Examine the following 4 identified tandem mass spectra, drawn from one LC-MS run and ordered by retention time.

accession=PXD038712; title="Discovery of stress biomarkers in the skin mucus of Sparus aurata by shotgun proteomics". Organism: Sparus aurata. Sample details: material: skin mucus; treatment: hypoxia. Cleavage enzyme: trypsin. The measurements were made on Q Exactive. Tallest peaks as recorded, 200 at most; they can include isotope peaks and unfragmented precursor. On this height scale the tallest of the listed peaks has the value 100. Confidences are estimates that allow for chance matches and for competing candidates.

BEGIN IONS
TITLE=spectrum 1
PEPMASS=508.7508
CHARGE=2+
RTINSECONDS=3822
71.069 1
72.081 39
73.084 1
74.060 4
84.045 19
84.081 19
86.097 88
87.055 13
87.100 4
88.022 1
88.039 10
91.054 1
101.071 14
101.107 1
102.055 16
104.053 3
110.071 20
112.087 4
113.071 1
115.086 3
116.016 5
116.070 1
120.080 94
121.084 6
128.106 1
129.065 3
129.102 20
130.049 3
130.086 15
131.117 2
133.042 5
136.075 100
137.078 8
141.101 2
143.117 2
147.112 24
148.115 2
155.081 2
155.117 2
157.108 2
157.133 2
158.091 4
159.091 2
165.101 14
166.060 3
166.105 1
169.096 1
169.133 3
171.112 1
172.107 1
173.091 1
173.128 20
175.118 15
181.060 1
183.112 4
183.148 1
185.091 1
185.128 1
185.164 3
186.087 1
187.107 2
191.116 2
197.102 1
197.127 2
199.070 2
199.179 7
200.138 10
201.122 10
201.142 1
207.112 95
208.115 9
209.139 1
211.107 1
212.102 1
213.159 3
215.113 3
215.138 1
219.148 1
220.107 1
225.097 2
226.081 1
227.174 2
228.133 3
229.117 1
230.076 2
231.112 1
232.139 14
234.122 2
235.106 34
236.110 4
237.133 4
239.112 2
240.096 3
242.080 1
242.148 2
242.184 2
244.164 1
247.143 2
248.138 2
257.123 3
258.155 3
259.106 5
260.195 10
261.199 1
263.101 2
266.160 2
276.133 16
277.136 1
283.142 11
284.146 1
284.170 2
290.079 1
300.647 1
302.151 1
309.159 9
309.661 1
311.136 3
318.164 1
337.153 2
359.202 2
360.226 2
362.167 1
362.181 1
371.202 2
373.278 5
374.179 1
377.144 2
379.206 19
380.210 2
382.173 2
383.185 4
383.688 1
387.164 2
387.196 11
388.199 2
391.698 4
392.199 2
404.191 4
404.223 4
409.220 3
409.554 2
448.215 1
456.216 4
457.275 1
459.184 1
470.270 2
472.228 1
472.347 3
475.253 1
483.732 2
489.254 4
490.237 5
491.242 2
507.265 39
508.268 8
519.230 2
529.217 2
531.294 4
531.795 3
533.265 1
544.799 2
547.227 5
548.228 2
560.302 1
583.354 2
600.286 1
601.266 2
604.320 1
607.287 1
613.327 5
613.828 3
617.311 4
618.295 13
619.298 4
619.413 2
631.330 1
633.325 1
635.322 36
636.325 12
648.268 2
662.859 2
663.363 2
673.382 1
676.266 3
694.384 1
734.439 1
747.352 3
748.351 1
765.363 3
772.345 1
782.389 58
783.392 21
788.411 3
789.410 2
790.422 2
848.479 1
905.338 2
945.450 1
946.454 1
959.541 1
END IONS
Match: AYFQQFGR
Confidence: 99%
Modifications: none | Error: -0.5 ppm | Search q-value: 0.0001 | Observed mass: 1015.487 Da | Order not fixed by the main ion series: none
Fragment assignments: 84.045: imm(Q-NH3) | 101.071: imm(Q) | 112.087: imm(R-NH3) | 120.080: imm(F) | 121.084: imm(F) iso1 | 136.075: imm(Y) | 137.078: imm(Y) iso1 | 157.108: y1-H2O | 158.091: y1-NH3 | 175.118: y1 | 207.112: a2 | 208.115: a2 iso1 | 215.113: y2-NH3 | 232.139: y2 | 235.106: b2 | 236.110: b2 iso1 | 248.138: int FQ-CO | 257.123: int QQ | 276.133: int FQ | 277.136: int FQ iso1 | 283.142: int YF-CO | 284.146: int YF-CO iso1 | 311.136: int YF | 318.164: y5(2+) | 362.181: y3-NH3 | 379.206: y3 | 380.210: y3 iso1 | 382.173: b3 | 383.185: y6-NH3(2+) | 383.688: y6-NH3(2+) iso1 | 391.698: y6(2+) | 392.199: y6(2+) iso1 | 404.191: int FQQ | 489.254: y4-H2O | 490.237: y4-NH3 | 491.242: y4-NH3 iso1 | 618.295: y5-NH3 | 619.298: y5-NH3 iso1 | 635.322: y5 | 636.325: y5 iso1 | 765.363: y6-NH3 | 782.389: y6 | 783.392: y6 iso1 | 945.450: y7 | 946.454: y7 iso1
Likely interfering peptide: RTEC(+57.02)ENDFVLIK, 3+, precursor 508.59. Ions: 147.112: y1 | 258.155: b2 | 260.195: y2 | 373.278: y3 | 387.196: b3 | 472.347: y4 | 547.227: b4 | 619.413: y5 | 676.266: b5 | 734.439: y6 | 848.479: y7 | 905.338: b7

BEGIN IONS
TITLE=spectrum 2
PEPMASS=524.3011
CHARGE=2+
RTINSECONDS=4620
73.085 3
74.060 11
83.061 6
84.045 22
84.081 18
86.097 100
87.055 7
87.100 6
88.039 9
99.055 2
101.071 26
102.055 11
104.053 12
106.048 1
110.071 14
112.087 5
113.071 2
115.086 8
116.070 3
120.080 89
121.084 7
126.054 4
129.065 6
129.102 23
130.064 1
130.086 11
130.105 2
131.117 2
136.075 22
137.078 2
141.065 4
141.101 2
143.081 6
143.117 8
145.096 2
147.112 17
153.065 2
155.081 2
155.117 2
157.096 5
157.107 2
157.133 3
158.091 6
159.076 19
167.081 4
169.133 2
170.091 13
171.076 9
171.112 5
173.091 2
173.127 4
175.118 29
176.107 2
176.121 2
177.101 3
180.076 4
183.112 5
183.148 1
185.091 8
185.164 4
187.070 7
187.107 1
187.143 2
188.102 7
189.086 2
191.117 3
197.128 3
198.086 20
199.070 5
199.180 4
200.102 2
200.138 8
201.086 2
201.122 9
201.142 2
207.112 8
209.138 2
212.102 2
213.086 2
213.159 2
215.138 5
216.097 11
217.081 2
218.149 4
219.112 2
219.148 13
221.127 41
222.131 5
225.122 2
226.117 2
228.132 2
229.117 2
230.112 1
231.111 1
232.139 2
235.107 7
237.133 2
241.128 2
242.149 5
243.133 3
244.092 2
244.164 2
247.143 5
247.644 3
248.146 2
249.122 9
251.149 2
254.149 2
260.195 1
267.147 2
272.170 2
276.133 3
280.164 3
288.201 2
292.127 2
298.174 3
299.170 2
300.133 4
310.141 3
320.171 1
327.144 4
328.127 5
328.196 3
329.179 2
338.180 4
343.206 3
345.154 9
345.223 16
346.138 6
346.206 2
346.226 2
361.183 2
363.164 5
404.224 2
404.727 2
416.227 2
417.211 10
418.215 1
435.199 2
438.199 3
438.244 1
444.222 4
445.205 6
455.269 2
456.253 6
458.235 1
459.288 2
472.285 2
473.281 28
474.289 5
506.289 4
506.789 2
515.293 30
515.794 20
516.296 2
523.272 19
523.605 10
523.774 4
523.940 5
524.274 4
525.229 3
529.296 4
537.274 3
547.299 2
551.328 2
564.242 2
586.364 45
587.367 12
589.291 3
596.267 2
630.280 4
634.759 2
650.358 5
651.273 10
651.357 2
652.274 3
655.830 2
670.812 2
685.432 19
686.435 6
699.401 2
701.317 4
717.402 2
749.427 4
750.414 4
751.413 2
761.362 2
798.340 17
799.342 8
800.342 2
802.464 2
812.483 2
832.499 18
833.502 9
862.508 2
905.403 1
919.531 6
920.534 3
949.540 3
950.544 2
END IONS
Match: QSFVIQGLR
Confidence: 99%
Modifications: none | Error: +0.4 ppm | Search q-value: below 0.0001 | Observed mass: 1046.588 Da | Order not fixed by the main ion series: none
Fragment assignments: 84.045: imm(Q-NH3) | 86.097: imm(L/I) | 87.100: imm(L/I) iso1 | 101.071: a1 | 112.087: imm(R-NH3) | 120.080: imm(F) | 121.084: imm(F) iso1 | 143.117: int GL-CO | 157.107: y1-H2O | 158.091: y1-NH3 | 171.112: int GL | 175.118: y1 | 176.121: y1 iso1 | 185.164: int VI-CO | 188.102: a2 | 198.086: b2-H2O | 199.070: b2-NH3 | 207.112: int SF-CO | 213.159: int VI | 216.097: b2 | 219.148: int FV-CO | 235.107: int SF | 242.149: int IQ | 247.143: int FV | 248.146: int FV iso1 | 288.201: y2 | 299.170: int IQG | 328.196: y3-NH3 | 345.154: b3-H2O | 345.223: y3 | 346.138: b3-NH3 | 346.226: y3 iso1 | 363.164: b3 | 444.222: b4-H2O | 445.205: b4-NH3 | 455.269: y4-H2O | 456.253: y4-NH3 | 473.281: y4 | 474.289: y4 iso1 | 515.293: prec-H2O(2+) | 515.794: prec-H2O(2+) iso1 | 516.296: prec-H2O(2+) iso2 | 586.364: y5 | 587.367: y5 iso1 | 685.432: y6 | 686.435: y6 iso1 | 832.499: y7 | 833.502: y7 iso1 | 919.531: y8 | 920.534: y8 iso1

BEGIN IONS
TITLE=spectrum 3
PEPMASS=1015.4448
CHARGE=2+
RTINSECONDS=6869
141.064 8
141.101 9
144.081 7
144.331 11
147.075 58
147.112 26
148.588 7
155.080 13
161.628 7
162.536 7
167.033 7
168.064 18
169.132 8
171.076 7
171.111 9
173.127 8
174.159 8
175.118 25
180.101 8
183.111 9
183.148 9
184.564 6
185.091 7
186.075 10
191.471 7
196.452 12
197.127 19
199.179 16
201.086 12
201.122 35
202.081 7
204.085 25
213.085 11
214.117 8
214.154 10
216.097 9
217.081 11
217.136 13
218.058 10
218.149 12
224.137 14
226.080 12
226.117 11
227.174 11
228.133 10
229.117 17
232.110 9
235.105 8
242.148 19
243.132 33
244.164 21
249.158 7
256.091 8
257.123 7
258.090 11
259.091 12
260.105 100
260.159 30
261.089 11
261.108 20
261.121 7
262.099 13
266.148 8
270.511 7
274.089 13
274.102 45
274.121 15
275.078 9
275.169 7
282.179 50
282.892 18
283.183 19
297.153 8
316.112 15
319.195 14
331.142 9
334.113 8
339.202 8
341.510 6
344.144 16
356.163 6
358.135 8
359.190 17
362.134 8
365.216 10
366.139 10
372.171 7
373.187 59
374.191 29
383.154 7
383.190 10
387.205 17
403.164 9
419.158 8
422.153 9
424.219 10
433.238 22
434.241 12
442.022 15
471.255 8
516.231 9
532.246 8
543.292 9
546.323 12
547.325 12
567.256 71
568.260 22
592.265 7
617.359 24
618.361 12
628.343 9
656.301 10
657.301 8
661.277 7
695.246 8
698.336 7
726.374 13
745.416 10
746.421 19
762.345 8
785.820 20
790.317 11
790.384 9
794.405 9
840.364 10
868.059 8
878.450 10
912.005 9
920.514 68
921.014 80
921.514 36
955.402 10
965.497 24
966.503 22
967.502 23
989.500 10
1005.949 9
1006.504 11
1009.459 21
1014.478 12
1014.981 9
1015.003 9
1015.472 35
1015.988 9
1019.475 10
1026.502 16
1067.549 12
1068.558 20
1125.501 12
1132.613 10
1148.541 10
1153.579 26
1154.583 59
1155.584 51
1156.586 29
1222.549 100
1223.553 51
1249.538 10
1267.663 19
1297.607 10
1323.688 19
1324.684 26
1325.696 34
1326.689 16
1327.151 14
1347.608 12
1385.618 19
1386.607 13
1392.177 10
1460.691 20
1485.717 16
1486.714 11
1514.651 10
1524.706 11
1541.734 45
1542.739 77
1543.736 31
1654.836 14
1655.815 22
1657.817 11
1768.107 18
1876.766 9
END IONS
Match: TGDIEEYPGLDC(+57.02)LPC(+57.02)YK
Confidence: 90%
Modifications: carbamidomethylation on C12 and carbamidomethylation on C15 | Error: -2.9 ppm | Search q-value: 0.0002 | Observed mass: 2028.875 Da | Order not fixed by the main ion series: T1-D3, I4-E5, G9-L10, C12-L13, P14-Y16
Fragment assignments: 141.064: b2-H2O | 147.112: y1 | 256.091: b3-H2O | 274.102: b3 | 516.231: b5 | 567.256: y4 | 568.260: y4 iso1 | 790.317: b7-H2O | 840.364: y6 | 955.402: y7 | 1125.501: y9 | 1222.549: y10 | 1223.553: y10 iso1 | 1385.618: y11 | 1514.651: y12
Likely interfering peptide: QLEAELQEAEAQVENSSR, 2+, precursor 1015.99. Ions: 175.118: y1 | 242.148: b2 | 592.265: y5 | 1019.475: y9 | 1347.608: y12 | 1460.691: y13

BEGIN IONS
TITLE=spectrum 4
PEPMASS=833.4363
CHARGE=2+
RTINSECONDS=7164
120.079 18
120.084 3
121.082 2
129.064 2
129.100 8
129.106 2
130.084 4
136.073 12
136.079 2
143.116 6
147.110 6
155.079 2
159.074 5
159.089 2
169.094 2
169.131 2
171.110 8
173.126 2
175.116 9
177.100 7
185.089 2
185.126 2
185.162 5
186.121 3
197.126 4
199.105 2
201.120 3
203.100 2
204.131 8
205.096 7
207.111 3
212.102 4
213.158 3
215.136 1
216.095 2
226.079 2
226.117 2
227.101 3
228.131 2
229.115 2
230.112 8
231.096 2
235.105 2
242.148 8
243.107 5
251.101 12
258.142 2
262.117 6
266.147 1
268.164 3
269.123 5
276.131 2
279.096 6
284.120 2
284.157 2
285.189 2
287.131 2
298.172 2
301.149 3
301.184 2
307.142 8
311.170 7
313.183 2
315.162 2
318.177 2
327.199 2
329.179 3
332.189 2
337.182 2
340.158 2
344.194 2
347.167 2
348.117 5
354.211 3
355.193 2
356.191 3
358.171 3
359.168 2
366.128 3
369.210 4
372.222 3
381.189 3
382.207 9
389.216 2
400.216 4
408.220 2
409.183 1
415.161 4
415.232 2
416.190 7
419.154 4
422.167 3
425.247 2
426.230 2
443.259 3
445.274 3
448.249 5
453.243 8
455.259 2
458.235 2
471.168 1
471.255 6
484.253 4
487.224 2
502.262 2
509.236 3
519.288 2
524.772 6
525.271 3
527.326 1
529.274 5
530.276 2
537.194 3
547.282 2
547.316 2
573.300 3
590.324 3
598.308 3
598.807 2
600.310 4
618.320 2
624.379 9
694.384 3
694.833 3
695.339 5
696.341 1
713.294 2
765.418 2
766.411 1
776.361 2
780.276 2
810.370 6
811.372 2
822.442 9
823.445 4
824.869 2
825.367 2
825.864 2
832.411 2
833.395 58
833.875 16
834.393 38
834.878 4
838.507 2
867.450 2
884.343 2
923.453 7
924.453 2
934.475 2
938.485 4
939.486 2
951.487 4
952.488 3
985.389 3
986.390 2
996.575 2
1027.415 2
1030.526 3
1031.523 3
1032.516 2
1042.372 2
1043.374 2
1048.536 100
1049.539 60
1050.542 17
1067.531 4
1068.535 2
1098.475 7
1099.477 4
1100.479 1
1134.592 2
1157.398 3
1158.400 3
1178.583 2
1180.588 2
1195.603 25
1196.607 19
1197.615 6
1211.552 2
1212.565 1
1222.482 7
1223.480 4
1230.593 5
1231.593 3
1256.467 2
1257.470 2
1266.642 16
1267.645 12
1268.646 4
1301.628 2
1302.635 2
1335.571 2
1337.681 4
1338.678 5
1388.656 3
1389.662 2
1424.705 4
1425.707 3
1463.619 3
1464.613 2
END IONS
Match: GLASAAFPEGAFVSVSR
Confidence: 99%
Modifications: none | Error: +3.5 ppm | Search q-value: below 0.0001 | Observed mass: 1664.858 Da | Order not fixed by the main ion series: G1-L2, S14-S16
Fragment assignments: 120.079: imm(F) | 121.082: imm(F) iso1 | 129.064: int GA | 143.116: a2 | 159.074: int AS | 171.110: b2 | 175.116: y1 | 185.126: int LA | 199.105: int PE-CO | 212.102: int ASA-H2O | 227.101: int PE | 230.112: int ASA | 242.148: b3 | 276.131: int GAF | 284.120: int PEG | 301.149: int ASAA | 301.184: a4 | 311.170: b4-H2O | 318.177: int AFV | 329.179: b4 | 344.194: y3-NH3 | 372.222: a5 | 382.207: b5-H2O | 400.216: b5 | 443.259: a6 | 448.249: y4 | 453.243: b6-H2O | 471.255: b6 | 524.772: y10(2+) | 525.271: y10(2+) iso1 | 547.316: y5 | 590.324: a7 | 598.308: y11(2+) | 598.807: y11(2+) iso1 | 600.310: b7-H2O | 618.320: b7 | 694.384: y6 | 765.418: y7 | 822.442: y8 | 823.445: y8 iso1 | 951.487: y9 | 952.488: y9 iso1 | 1030.526: y10-H2O | 1031.523: y10-H2O iso1 | 1048.536: y10 | 1049.539: y10 iso1 | 1050.542: y10 iso2 | 1178.583: y11-NH3 | 1195.603: y11 | 1196.607: y11 iso1 | 1197.615: y11 iso2 | 1266.642: y12 | 1267.645: y12 iso1 | 1268.646: y12 iso2 | 1337.681: y13 | 1338.678: y13 iso1 | 1424.705: y14 | 1425.707: y14 iso1